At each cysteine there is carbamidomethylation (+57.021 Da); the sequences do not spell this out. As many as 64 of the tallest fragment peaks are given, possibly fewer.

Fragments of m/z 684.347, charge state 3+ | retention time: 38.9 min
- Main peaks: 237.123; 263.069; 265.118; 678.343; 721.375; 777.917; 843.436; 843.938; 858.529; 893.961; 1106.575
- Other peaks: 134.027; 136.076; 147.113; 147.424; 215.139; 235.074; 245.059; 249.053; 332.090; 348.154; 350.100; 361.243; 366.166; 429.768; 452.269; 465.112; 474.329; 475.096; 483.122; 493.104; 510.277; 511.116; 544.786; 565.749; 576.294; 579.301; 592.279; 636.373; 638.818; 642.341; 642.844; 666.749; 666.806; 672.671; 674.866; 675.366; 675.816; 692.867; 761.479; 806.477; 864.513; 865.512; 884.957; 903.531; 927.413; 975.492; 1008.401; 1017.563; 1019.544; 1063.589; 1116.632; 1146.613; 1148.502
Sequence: TYTMIGTHENPGLYALAAK
Match confidence: confident
Next best: none
Molecular formula: C92H143N23O28S; Bond coverage: 13 of 18; Observed mass: 2050.019 Da; Order not fixed by the main ion series: G12-L13, Y14-A18
Fragment annotation: 893.961 = y17 2+, 237.123 = a2, 678.343 = p-H2O 3+, 777.917 = y15 2+, 721.375 = y14 2+, 265.118 = b2, 843.938 = y16 2+ isotope, 843.436 = y16 2+, 903.531 = y9, 452.269 = y9 2+, 636.373 = y6, 366.166 = b3, 884.957 = y17-H2O 2+, 147.113 = y1, 136.076 = imm Y, 565.749 = b10-H2O 2+, 642.844 = y12 2+ isotope, 1146.613 = y11, 348.154 = b3-H2O, 642.341 = y12 2+, 592.279 = b5-H2O, 1017.563 = y10, 975.492 = y18 2+, 692.867 = y13 2+, 806.477 = y8, 1148.502 = b10

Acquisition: Sample details: run type: standard. Fragmentation type: HCD. Origin: chemical peptide synthesis.